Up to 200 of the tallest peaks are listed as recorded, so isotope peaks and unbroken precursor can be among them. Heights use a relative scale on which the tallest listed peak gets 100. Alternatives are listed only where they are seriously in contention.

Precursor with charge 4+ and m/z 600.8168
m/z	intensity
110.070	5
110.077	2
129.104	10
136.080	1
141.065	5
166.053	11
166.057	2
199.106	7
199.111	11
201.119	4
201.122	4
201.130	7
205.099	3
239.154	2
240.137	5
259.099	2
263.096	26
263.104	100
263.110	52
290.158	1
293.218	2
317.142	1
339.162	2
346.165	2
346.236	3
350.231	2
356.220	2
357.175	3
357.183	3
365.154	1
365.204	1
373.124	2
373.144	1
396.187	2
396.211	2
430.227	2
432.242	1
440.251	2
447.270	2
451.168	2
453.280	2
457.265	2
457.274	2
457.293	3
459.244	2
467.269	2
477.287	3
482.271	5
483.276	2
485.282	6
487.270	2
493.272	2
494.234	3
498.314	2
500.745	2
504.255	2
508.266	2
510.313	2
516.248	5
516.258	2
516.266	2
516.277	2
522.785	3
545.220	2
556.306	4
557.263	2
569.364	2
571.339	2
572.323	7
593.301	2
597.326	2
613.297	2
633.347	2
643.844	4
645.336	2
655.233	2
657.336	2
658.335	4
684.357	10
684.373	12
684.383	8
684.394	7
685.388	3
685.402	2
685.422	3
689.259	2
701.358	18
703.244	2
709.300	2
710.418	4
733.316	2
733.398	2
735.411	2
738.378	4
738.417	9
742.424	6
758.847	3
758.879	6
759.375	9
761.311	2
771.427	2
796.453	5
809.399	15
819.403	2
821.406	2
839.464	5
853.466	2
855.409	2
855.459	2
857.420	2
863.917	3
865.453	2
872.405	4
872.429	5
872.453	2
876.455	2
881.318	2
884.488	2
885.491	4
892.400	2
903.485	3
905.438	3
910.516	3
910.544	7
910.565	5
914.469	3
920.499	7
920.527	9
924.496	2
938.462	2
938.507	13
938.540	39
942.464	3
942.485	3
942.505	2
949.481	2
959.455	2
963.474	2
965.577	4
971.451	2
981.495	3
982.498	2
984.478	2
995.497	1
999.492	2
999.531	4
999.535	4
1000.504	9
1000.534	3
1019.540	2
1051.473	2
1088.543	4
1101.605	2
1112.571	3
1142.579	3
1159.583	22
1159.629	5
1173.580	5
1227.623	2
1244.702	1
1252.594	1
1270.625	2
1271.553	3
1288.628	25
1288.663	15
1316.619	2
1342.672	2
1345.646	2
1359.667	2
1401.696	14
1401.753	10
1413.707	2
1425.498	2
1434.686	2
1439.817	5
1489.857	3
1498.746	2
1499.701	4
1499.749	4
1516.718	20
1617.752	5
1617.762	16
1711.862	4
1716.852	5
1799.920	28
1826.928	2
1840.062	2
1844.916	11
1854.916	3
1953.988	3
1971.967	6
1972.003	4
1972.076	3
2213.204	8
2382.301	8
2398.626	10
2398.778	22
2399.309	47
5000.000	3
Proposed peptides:
1. ADLQKQVTDLEAEREQKQRD - good
Mods: none; Precursor error: +14.2 ppm; Bond coverage: 11 of 19; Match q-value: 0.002; Protein: TNFAIP3-interacting protein 1 (TNIP1, Q15025); Position in protein: 343-362; Observed mass: 2399.238 Da; Residues whose order the peaks leave open: A1-Q4, E13-E15, K17-D20
Fragment ions: 1088.543 (y8), 1159.583 (y9), 1288.628 (y10), 430.227 (y10^3+), 1401.696 (y11), 701.358 (y11^2+), 1516.718 (y12), 758.879 (y12^2+), 1617.762 (y13), 809.399 (y13^2+), 1716.852 (y14), 1844.916 (y15), 658.335 (y16^3+), 556.306 (b5), 684.373 (b6), 884.488 (b8), 999.492 (b9), 1112.571 (b10), 863.917 (b15^2+), 1854.916 (b16), 657.336 (y5-17), 942.485 (y7-17), 1142.579 (y9-17), 1270.625 (y10-18), 1271.553 (y10-17), 1498.746 (y12-18), 1499.701 (y12-17), 1826.928 (y15-18), 914.469 (y15-17^2+), 981.495 (b9-18), 855.409 (b15-17^2+), 357.175 (internal DLQ), 357.183 (internal AER), 457.274 (internal KQVT), 685.388 (b6 M+1), 759.375 (y12^2+ M+1), 982.498 (b9-18 M+1)

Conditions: The material is from Homo sapiens. Experimental condition: run type: fraction series; strain: IHW09093; material: HLA-homozygous B lymphoblastoid cells; medium: RPMI with 15% fetal bovine serum and sodium pyruvate; extract: HLA-DQ-bound peptides (SPVL3 antibody affinity eluate); fraction: RP-HPLC fraction 19. Digestion: none; peptides measured without protease treatment. Spectra from TripleTOF 5600.